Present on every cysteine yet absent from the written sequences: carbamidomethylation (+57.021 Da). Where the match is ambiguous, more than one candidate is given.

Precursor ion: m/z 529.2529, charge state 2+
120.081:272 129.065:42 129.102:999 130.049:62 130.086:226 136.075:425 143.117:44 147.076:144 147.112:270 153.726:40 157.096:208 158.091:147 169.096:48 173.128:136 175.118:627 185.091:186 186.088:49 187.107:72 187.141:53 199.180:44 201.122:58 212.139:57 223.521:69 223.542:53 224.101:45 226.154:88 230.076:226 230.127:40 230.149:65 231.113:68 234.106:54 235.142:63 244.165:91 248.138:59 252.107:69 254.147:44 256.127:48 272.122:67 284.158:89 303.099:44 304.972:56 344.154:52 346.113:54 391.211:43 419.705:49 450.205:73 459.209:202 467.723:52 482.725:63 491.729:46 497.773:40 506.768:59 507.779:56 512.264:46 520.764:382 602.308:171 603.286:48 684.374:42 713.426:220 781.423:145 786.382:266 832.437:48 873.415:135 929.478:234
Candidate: SPSPSPGSWR (0.90)
Modified residues: none | Mass error: -7.2 ppm | Share of listed intensity explained: 22% | Cleavages seen: 4 of 9 | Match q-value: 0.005 | Source protein: Guanine nucleotide exchange factor DBS (Mcf2l, Q64096) | Location: 578-587 | Measured neutral mass: 1056.491 Da | Residues whose order the peaks leave open: S1-P2, P4-S5, P6-W9
Annotation:
- y1, 175.118
- y5, 602.308
- y7, 786.382
- y8, 873.415
- b2, 185.091
- b3, 272.122
- y1-17, 158.091
- a2, 157.096

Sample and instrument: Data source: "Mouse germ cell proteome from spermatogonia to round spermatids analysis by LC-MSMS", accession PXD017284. Sample: Mus musculus. Sample details: material: male germ cells; fraction: fraction 3. Enzyme used for proteolysis: trypsin. Setup: Q Exactive HF, HCD.